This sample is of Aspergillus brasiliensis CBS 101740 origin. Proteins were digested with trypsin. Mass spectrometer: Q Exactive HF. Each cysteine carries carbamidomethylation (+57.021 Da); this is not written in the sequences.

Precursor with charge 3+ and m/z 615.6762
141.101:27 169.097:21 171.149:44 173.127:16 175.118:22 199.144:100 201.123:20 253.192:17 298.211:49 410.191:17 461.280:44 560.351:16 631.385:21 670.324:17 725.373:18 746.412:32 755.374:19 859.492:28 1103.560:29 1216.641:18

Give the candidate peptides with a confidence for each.
APSIIFIDELDAVGTKR
Estimated probability: 99%

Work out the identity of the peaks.
y4 461.280; y7 746.412; y10 1103.560; y8 859.492; a2 141.101; y1 175.118; b2 169.097; y6 631.385; SI internal 201.123; y11 1216.641; y5 560.351; SI-28 internal 173.127

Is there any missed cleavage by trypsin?
The enzyme failed to cut after K16, giving a count of 1.

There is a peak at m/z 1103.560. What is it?
Identity of m/z 1103.560: y10 - the last 10 residues (DELDAVGTKR), charge 1+.

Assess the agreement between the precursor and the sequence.
Error in ppm: +1.3 (calculated m/z 615.6754).